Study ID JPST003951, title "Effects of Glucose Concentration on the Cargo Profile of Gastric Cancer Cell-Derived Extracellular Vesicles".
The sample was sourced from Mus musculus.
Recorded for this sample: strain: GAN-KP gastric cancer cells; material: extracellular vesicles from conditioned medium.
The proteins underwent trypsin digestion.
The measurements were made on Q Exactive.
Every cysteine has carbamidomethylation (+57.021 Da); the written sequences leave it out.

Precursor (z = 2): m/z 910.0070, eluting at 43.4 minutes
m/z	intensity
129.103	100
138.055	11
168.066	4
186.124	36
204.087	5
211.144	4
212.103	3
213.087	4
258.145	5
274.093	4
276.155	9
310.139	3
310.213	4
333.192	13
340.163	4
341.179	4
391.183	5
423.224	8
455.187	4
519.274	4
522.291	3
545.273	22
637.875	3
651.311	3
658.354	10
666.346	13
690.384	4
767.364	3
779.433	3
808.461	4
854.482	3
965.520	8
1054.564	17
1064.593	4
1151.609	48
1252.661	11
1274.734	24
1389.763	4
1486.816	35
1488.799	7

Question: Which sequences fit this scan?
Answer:
  FGKPDPIVSVIFKDEK - 99%

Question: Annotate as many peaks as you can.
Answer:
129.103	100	y1-H2O
138.055	11	unassigned
168.066	4	unassigned
186.124	36	unassigned
204.087	5	unassigned
211.144	4	unassigned
212.103	3	unassigned
213.087	4	unassigned
258.145	5	y2-H2O
274.093	4	unassigned
276.155	9	y2
310.139	3	int PDP
310.213	4	int PIV
333.192	13	b3
340.163	4	unassigned
341.179	4	unassigned
391.183	5	y3
423.224	8	int PDPI
455.187	4	unassigned
519.274	4	y4
522.291	3	int PDPIV
545.273	22	b5
637.875	3	y11 2+
651.311	3	unassigned
658.354	10	unassigned
666.346	13	y5
690.384	4	unassigned
767.364	3	unassigned
779.433	3	y6
808.461	4	unassigned
854.482	3	b8
965.520	8	y8
1054.564	17	unassigned
1064.593	4	y9
1151.609	48	unassigned
1252.661	11	unassigned
1274.734	24	y11
1389.763	4	y12
1486.816	35	y13
1488.799	7	unassigned